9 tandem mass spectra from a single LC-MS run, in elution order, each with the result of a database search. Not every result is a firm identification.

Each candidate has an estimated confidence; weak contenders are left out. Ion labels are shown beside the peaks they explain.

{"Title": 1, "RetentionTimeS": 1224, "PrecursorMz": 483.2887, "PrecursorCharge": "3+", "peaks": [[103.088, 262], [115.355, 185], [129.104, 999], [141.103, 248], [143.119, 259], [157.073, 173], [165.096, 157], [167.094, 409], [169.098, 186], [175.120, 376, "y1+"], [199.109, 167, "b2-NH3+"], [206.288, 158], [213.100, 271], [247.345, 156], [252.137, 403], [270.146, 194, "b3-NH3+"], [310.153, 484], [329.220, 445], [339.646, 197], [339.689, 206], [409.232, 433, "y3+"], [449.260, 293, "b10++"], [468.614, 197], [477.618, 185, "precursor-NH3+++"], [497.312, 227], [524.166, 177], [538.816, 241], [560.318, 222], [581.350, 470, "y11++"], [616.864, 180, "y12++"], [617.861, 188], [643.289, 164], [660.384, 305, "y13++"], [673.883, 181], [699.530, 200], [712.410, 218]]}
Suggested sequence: KSAPATGGVKK[+14.0157]PHR, very weak, 20% or KSAPATGGVK[+14.0157]KPHR, very weak, 20%
The doubt is over which residue is modified.
Observed mass: 1446.844 Da

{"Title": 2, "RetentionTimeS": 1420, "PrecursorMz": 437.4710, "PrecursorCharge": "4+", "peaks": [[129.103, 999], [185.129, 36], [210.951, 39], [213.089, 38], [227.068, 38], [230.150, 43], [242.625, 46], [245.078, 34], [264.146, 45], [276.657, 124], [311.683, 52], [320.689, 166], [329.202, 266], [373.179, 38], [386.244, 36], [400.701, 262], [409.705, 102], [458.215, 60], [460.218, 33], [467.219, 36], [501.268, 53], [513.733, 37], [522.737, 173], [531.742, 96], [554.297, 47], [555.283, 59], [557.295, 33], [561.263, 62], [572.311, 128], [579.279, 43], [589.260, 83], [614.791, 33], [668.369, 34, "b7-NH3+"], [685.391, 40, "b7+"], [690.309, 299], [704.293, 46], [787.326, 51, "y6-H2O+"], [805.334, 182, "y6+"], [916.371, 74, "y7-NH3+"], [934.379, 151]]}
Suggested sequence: RVAASLSQQENEEER isolated at M+1, very weak, 25%
Observed mass: 1745.855 Da (M+1 peak)

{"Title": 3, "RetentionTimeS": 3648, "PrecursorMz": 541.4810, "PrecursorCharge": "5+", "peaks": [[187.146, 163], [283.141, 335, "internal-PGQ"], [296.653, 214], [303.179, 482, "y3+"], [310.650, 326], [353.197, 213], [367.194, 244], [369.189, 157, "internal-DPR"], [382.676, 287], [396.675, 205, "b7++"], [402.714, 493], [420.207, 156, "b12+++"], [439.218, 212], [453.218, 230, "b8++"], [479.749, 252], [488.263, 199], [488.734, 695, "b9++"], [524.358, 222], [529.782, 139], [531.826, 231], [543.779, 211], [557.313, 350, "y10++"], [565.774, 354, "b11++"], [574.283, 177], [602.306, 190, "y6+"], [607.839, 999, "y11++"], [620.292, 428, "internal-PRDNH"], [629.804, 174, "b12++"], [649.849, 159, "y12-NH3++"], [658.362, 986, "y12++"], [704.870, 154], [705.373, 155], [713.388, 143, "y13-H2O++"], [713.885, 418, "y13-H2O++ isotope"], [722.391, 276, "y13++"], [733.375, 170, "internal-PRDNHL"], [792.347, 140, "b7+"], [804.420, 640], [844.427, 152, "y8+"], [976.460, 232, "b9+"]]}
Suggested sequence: GDPRDNHLAPGQQTTLRIEGNQGAR isolated at M+2, strong, 90%
Monoisotopic mass: 2700.3440 Da; From protein: Complement C3 (C3, P01027); Residues: 567-591; Organism: Mus musculus; Observed mass: 2702.369 Da (M+2 peak); Residues the ladder does not order: G1-H7, P10-G11, L16-R17, I18-E19, G20-Q22, G23-R25

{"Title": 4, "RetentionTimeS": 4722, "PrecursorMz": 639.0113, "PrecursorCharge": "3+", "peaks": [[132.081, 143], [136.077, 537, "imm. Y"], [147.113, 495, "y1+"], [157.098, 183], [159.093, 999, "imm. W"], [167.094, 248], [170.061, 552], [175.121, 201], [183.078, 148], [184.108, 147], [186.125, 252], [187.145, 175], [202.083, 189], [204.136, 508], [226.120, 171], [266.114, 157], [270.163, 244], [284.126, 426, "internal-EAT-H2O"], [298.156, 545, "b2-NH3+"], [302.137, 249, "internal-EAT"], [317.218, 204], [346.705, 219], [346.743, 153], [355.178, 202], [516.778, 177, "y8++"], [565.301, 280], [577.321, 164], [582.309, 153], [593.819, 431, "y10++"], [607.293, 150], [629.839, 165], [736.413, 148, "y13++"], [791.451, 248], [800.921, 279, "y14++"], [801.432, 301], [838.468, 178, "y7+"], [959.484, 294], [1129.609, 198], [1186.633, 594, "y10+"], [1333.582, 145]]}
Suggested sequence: WKEATIPGH[+57.0215]LNSYTIK, very weak, 20% or WKEATIPGHLNSYTIK[+57.0215], very weak, 15%
The doubt is over which residue is modified.
Observed mass: 1914.012 Da

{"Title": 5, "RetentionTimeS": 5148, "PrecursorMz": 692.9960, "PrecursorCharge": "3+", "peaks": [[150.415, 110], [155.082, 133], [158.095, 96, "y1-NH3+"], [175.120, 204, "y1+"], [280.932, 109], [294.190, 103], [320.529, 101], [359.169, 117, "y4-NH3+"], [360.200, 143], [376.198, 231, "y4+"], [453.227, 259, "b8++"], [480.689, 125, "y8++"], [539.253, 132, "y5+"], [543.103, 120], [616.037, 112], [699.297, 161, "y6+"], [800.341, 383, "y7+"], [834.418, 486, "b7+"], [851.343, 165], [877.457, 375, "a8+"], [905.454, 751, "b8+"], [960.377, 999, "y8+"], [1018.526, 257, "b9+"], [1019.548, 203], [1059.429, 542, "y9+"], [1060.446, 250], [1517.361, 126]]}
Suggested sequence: ERTYLGNALVC[+57.0215]TC[+57.0215]YGGSR, very strong, 99%
Monoisotopic mass: 2075.9517 Da; From protein: Fibronectin (Fn1, P11276); Residues: 67-84; Organism: Mus musculus; Observed mass: 2075.966 Da; Residues the ladder does not order: E1-N7, G15-S17

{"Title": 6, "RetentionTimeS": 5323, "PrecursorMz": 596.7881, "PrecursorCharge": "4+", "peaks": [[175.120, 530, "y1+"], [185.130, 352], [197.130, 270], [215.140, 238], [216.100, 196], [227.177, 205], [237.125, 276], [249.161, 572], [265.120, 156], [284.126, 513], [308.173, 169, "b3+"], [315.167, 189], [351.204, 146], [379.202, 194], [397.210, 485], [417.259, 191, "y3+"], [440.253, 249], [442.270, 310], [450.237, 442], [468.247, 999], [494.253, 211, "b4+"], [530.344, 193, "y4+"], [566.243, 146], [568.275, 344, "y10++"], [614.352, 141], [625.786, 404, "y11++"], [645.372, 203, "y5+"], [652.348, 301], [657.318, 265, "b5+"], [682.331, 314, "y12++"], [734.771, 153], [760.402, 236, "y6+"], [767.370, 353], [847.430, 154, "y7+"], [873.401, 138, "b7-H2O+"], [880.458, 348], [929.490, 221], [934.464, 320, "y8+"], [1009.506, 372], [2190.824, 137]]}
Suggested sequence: VAHWYFSQLDSNSSDDINKR isolated at M+2, very strong, 98%
Monoisotopic mass: 2381.1036 Da; From protein: SPARC-related modular calcium-binding protein 1 (Smoc1, Q8BLY1); Residues: 373-392; Organism: Mus musculus; Observed mass: 2383.123 Da (M+2 peak); Residues the ladder does not order: V1-H3, F6-Q8, S11-N12, N18-K19

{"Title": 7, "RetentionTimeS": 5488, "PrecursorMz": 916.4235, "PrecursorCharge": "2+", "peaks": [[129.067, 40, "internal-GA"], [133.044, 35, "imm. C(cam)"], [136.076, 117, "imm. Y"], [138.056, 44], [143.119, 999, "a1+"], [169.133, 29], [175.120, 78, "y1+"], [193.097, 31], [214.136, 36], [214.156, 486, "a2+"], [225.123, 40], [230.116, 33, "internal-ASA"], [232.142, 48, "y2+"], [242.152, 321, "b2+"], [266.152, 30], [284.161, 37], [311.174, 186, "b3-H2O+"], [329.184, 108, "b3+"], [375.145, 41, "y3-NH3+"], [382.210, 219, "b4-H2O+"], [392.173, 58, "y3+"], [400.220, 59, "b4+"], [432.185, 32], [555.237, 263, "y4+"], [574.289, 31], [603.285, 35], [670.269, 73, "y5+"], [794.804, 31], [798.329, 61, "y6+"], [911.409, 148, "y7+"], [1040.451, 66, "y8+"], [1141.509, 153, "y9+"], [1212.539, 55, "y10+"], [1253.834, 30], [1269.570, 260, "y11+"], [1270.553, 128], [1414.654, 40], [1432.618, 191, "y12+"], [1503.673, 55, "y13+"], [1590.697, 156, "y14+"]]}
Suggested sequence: [+57.0215]-LASAYGATELQDYC[+57.0215]GR, weak, 60%
Observed mass: 1830.832 Da

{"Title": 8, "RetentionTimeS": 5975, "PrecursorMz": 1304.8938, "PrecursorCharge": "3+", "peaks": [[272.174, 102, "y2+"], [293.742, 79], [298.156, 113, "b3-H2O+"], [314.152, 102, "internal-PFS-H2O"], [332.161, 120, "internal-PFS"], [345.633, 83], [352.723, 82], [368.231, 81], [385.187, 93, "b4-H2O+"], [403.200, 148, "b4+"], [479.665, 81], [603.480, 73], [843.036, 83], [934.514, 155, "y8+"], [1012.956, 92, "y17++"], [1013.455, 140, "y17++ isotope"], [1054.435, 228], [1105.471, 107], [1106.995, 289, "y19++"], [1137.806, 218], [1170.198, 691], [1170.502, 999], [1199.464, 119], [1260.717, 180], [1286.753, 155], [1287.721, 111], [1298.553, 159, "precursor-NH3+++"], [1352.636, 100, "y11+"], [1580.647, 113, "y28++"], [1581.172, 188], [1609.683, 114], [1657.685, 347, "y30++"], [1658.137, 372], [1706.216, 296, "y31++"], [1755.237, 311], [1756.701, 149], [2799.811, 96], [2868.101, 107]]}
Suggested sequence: APFSPPPGPPC[+57.0215]C[+57.0215]SGSSDSTPGC[+57.0215]SRDC[+57.0215]EEPLTSYTPR isolated at M+2, strong, 90%
Monoisotopic mass: 3909.6339 Da; Observed mass: 3911.660 Da (M+2 peak); Residues the ladder does not order: A1-S4, P7-G8, P9-D17, S18-T19, P20-D25, C26-E28, P29-T34, P35-R36

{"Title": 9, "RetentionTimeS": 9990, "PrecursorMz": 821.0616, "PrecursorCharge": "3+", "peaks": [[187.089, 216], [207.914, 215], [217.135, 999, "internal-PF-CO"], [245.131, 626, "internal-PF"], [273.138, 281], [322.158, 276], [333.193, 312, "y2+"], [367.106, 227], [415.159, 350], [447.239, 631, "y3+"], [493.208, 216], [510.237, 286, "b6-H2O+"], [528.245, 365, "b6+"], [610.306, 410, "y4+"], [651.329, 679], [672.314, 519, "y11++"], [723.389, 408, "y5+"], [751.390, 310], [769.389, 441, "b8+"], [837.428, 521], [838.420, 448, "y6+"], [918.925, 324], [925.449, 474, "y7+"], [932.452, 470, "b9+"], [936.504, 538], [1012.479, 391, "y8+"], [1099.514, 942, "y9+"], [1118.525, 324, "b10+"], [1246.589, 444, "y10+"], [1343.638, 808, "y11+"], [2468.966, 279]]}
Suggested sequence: LGGN[+0.9840]GQLQYWPFSSSDLYNWK, strong, 85% or LGGNGQ[+0.9840]LQYWPFSSSDLYNWK, very weak, 5%
The doubt is over which residue is modified.
Monoisotopic mass: 2460.1386 Da; Observed mass: 2460.163 Da; Residues the ladder does not order: L1-Q6, L7-Q8, W20-K21

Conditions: Sample: Mus musculus. Sample conditions: strain: AML12; material: extracellular vesicles from hepatocyte conditioned medium; genotype: wild type; medium: serum-free medium; time: 48 h conditioning; extract: ultracentrifugation EV pellet. Proteins were proteolysed with trypsin. MS used: Q Exactive.